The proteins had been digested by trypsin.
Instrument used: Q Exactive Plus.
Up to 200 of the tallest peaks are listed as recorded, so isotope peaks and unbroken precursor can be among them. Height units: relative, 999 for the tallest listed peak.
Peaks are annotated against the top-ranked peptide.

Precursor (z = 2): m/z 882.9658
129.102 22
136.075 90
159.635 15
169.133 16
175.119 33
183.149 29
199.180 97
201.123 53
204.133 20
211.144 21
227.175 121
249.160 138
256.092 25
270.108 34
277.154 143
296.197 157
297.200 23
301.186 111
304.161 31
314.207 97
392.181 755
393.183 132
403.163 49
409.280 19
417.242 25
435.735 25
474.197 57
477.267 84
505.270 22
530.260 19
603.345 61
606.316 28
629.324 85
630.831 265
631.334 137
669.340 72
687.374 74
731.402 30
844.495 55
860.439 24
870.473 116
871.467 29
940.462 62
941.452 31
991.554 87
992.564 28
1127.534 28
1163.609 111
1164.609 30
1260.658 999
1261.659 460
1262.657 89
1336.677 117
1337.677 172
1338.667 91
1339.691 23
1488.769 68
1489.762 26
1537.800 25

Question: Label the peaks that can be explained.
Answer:
175.119,y(1) +R
304.161,y(2) +E
417.242,y(3) +L
603.345,y(5) +SV
731.402,y(6) +Q
844.495,y(7) +L
991.554,y(8) +F
1163.609,y(10) +GD
1260.658,y(11) +P
630.831,y(11)^2+
687.374,y(12)^2+ +L
1488.769,y(13) +D
277.154,b(2) +LY
392.181,b(3) +D
505.270,b(4) +L
249.160,a(2)
477.267,a(4)
183.149,LP-CO internal
211.144,LP internal
270.108,PGD internal
530.260,PGDFL internal
136.075,immonium Y
393.183,b(3) isotope
631.334,y(11)^2+ isotope
992.564,y(8) isotope
1164.609,y(10) isotope
1261.659,y(11) isotope
1262.657,y(11) 2nd isotope
1489.762,y(13) isotope

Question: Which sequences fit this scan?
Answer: LYDLPGDFLQSVLER - 0.99

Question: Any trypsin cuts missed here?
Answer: Count: 0.

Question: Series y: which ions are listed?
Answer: y1, y2, y3, y5, y6, y7, y8, y10, y11, y12 and y13.

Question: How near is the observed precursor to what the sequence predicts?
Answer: Expected m/z 882.9620; deviation +4.3 ppm.